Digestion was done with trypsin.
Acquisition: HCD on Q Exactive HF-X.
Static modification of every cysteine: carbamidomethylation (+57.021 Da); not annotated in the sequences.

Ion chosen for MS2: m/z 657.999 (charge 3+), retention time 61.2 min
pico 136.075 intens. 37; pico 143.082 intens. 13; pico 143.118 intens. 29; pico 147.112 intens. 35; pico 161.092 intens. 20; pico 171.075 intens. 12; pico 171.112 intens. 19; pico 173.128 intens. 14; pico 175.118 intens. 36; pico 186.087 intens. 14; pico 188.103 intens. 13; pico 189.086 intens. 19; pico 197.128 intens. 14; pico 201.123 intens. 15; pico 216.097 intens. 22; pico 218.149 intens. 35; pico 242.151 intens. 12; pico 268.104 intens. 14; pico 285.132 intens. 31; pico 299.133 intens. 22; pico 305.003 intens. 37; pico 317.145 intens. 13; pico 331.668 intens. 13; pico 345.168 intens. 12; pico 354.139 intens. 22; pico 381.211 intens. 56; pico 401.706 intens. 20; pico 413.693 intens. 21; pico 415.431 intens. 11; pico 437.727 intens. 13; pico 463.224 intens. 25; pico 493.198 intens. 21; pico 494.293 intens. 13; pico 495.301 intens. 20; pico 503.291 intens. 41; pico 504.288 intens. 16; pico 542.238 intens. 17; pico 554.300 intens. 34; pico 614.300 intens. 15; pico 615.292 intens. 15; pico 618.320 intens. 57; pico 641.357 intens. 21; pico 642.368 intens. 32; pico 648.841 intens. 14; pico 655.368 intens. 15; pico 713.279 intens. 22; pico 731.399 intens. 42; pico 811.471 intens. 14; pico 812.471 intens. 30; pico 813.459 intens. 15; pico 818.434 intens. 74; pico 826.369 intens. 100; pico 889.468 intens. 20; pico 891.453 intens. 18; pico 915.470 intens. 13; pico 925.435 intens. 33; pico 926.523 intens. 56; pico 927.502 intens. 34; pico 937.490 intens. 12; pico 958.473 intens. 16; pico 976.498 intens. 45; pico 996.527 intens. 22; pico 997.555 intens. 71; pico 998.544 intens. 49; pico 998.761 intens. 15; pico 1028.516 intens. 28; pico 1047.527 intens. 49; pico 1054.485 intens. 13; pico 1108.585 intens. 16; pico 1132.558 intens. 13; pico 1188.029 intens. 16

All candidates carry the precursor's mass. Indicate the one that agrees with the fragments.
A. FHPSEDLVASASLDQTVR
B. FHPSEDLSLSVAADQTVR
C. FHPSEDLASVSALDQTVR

The answer is A. The number of matched b and y ions is 14 for A, 7 for B and 9 for C.

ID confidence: confident
Fragment ions: 175.118 y_1; 285.132 b_2; 317.145 internal-ASAS; 413.693 b_7++; 463.224 b_8++; 503.291 y_4; 618.320 y_5; 713.279 b_6; 731.399 y_6; 818.434 y_7; 826.369 b_7; 889.468 y_8; 925.435 b_8; 976.498 y_9; 1047.527 y_10